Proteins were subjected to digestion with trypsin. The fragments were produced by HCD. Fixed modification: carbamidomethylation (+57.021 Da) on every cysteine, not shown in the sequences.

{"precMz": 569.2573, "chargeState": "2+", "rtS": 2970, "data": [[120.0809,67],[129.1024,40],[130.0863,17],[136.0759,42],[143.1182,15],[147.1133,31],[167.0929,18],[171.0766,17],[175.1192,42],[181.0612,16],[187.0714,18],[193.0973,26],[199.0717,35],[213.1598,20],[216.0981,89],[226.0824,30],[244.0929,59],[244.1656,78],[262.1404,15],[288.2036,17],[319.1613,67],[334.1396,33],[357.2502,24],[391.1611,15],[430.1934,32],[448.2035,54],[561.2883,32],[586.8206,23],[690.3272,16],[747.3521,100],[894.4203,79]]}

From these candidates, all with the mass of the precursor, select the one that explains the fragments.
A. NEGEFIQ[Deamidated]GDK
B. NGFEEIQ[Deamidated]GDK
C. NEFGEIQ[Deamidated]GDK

Answer: C

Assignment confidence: high, 99%
Peak labels: Imm-F 120.0809, y(1)-18 129.1024, y(1)-17 130.0863, y(1) 147.1133, internal GE 187.0714, a(2) 216.0981, b(2)-18 226.0824, b(2) 244.0929, y(2) 262.1404, y(3) 319.1613, internal EFG 334.1396, b(3) 391.1611, y(4)-18 430.1934, y(4) 448.2035, y(5) 561.2883, y(6) 690.3272, y(7) 747.3521, y(8) 894.4203